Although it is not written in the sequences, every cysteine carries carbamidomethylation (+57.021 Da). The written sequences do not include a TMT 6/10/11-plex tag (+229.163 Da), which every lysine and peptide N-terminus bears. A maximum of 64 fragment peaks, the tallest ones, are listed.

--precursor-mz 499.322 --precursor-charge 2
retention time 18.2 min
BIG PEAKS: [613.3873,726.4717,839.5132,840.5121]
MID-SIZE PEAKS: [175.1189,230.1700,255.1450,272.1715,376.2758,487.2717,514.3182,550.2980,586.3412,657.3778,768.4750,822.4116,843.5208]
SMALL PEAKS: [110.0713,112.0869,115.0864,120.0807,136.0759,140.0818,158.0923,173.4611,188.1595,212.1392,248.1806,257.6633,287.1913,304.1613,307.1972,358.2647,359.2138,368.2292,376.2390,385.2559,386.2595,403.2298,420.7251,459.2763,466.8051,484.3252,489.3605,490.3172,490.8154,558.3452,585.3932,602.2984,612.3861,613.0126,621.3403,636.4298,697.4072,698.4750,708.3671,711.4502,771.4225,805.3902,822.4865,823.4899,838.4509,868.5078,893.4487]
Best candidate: GVQVLPR
Estimated confidence: 99%
Calculated mass: 996.6283 Da
Matched intensity: 42%
Backbone bonds with an ion: 6 of 6
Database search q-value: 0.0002
Organism: Homo sapiens
Neutral mass: 996.629 Da
Ions assigned:
112.09 imm. R-NH3
158.09 y1-NH3
175.12 y1
230.17 cleaved tag
255.15 y2-NH3
272.17 y2
287.19 b1
358.26 a2
368.23 y3-NH3
385.26 y3
386.26 b2
484.33 y4
490.32 precursor-H2O++
490.82 precursor-H2O++ isotope
514.32 b3
585.39 a4
612.39 y5
613.39 b4
698.48 a5
711.45 y6
726.47 b5

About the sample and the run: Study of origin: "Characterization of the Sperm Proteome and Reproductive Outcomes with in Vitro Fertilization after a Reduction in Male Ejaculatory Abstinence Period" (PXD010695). Sampled organism(s): Homo sapiens. Experimental condition: material: sperm from semen; clinical group: normal. Protein cleavage by trypsin. MS instrument: Orbitrap Fusion | fragmentation: HCD.